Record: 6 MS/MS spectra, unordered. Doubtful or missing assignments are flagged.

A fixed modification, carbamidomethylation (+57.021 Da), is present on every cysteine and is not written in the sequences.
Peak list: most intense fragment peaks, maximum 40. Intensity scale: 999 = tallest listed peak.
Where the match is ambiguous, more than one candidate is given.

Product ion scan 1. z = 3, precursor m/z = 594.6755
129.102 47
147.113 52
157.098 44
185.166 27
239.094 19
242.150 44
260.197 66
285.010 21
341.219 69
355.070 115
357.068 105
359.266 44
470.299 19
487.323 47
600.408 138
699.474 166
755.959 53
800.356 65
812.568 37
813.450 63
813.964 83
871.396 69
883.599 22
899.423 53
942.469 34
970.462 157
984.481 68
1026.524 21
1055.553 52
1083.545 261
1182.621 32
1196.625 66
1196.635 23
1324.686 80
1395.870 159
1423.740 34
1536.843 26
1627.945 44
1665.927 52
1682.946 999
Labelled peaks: 147.113 (y1) | 260.197 (y2) | 359.266 (y3) | 487.323 (y4) | 600.408 (y5) | 699.474 (y6) | 812.568 (y7) | 883.599 (y8) | 1395.870 (y12) | 755.959 (y13 2+) | 1682.946 (y15) | 157.098 (b2) | 899.423 (b8) | 970.462 (b9) | 1083.545 (b10) | 1182.621 (b11) | 470.299 (y4-NH3) | 1665.927 (y15-NH3) | 129.102 (a2) | 942.469 (a9) | 1055.553 (a10) | 242.150 (int. LQ) | 341.219 (int. VLQ)
Ranking:
1. VGDDLRQDALVLQVIK [firm, 99%]
Precursor error: -0.0 ppm | Bonds covered: 12 of 15 | Precursor neutral mass: 1781.005 Da | Stretches of unproven order: L5-D8

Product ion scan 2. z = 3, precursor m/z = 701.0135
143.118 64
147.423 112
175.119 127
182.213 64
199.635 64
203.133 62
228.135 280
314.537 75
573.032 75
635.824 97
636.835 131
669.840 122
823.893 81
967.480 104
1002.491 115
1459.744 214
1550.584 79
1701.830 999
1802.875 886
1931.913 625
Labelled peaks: 175.119 (y1) | 635.824 (y13 2+) | 1701.830 (y18) | 1802.875 (y19) | 228.135 (b3) | 143.118 (a2)
Ranking:
1. VAGATGGESTPSTPGGVTEGGRR [tentative, 60%]
Precursor neutral mass: 2100.019 Da

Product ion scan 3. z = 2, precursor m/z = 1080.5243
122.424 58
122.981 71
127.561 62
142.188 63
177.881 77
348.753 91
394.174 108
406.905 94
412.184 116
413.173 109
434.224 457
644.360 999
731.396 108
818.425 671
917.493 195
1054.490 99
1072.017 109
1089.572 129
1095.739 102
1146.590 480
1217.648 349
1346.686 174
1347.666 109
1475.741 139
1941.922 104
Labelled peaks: 434.224 (y4) | 644.360 (y6) | 731.396 (y7) | 818.425 (y8) | 917.493 (y9) | 1089.572 (y11) | 1146.590 (y12) | 1217.648 (y13) | 1346.686 (y14) | 412.184 (b4-H2O) | 413.173 (b4-NH3) | 1072.017 (parent-NH3 2+)
Ranking:
1. QAETQQQEAGTAVSSPITGEK [good, 90%]
Precursor error: -0.1 ppm | Bonds covered: 9 of 20 | Precursor neutral mass: 2159.034 Da | Stretches of unproven order: Q1-Q7, T11-A12, P16-I17, T18-K21

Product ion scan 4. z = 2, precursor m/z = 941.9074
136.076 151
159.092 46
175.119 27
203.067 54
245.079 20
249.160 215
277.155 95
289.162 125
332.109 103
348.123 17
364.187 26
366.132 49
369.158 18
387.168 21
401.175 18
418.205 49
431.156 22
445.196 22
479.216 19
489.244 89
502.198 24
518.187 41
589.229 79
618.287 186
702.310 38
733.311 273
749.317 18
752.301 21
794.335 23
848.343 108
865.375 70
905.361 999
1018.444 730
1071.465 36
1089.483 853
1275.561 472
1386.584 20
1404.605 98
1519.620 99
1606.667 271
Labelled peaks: 175.119 (y1) | 289.162 (y3) | 418.205 (y4) | 489.244 (y5) | 618.287 (y6) | 733.311 (y7) | 848.343 (y8) | 905.361 (y9) | 1018.444 (y10) | 1089.483 (y11) | 1275.561 (y12) | 1404.605 (y13) | 1519.620 (y14) | 1606.667 (y15) | 277.155 (b2) | 364.187 (b3) | 479.216 (b4) | 794.335 (b6) | 865.375 (b7) | 401.175 (y4-NH3) | 1071.465 (y11-H2O) | 1386.584 (y13-H2O) | 249.160 (a2) | 203.067 (int. SD) | 245.079 (int. DE) | 332.109 (int. SDE) | 366.132 (int. YSD) | 369.158 (int. EWA-H2O) | 387.168 (int. EWA) | 431.156 (int. DEW) | 502.198 (int. DEWA) | 518.187 (int. SDEW) | 136.076 (immonium Y) | 159.092 (immonium W)
Ranking:
1. LYSDEWALGDDEAEGGR [firm, 99%]
Precursor error: -0.8 ppm | Bonds covered: 14 of 16 | Precursor neutral mass: 1881.800 Da | Stretches of unproven order: L1-Y2

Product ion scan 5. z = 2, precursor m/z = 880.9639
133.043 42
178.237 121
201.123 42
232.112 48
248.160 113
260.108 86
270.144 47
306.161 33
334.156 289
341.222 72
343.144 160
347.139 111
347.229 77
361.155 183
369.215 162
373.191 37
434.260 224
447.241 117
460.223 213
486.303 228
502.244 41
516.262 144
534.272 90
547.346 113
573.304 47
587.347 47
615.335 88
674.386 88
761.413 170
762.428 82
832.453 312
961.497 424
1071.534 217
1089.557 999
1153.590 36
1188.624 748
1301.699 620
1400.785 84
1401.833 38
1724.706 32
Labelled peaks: 486.303 (y4) | 587.347 (y5) | 674.386 (y6) | 761.413 (y7) | 832.453 (y8) | 961.497 (y9) | 1089.557 (y10) | 1188.624 (y11) | 1301.699 (y12) | 1400.785 (y13) | 201.123 (b2) | 361.155 (b3) | 460.223 (b4) | 573.304 (b5) | 1071.534 (y10-H2O) | 343.144 (b3-H2O) | 232.112 (int. CV-CO) | 260.108 (int. CV) | 347.139 (int. SCV) | 373.191 (int. CVL) | 133.043 (immonium C(cam))
Ranking:
1. LSCVLVQEASSTPLTR [firm, 99%]
Precursor error: -0.3 ppm | Bonds covered: 11 of 15 | Precursor neutral mass: 1759.913 Da | Stretches of unproven order: L1-S2, P13-R16

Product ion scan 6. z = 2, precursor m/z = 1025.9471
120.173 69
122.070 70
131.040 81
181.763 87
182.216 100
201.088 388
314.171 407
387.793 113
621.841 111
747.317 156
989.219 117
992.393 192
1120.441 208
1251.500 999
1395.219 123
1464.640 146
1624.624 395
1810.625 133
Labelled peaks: 747.317 (y6) | 992.393 (y8) | 1120.441 (y9) | 1251.500 (y10) | 1624.624 (y13) | 201.088 (b2) | 314.171 (b3)
Ranking:
1. EALLCNVMQNMCGGYYK [good, 90%]
Precursor error: +0.8 ppm | Bonds covered: 7 of 16 | Precursor neutral mass: 2049.880 Da | Stretches of unproven order: E1-A2, C5-V7, N10-M11, C12-K17

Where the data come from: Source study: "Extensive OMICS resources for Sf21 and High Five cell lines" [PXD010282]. The study covers Spodoptera frugiperda and Trichoplusia ni. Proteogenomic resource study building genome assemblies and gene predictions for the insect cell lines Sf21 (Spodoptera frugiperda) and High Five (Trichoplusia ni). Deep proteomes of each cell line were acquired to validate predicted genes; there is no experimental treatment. Protein cleavage by trypsin. Fragment m/z values are singly charged equivalents where a charge could be assigned, and as recorded otherwise.